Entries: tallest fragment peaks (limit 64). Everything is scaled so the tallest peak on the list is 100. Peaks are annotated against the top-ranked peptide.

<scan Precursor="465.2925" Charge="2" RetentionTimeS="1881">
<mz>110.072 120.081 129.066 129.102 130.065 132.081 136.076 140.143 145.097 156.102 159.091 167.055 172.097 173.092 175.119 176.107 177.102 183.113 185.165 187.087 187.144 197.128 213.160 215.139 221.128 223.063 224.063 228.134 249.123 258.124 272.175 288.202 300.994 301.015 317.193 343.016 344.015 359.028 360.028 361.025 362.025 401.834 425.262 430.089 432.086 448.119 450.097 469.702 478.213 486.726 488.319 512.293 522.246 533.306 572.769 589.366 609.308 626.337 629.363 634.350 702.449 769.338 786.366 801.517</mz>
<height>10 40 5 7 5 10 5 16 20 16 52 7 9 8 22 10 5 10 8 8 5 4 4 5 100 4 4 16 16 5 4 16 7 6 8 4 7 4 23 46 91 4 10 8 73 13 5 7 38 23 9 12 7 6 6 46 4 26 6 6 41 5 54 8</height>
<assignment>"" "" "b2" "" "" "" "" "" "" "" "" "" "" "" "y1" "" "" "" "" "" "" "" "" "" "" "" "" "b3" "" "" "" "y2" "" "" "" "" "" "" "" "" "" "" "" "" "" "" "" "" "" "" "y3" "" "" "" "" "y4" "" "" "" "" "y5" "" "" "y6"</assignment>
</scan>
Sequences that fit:
* GAVITK[Lactyl]IR, good
PTMs: lactylation on K6
Chemical formula: C41H76N12O12
Bonds covered: 6 of 7

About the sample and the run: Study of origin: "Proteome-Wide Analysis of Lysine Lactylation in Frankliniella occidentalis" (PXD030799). The sample under study is from Frankliniella sp. BIOUG14947-G11. Recorded for this sample: material: whole insect; extract: anti-lactyllysine immunoaffinity enrichment. Proteins were digested with trypsin. Acquisition: HCD on Q Exactive HF.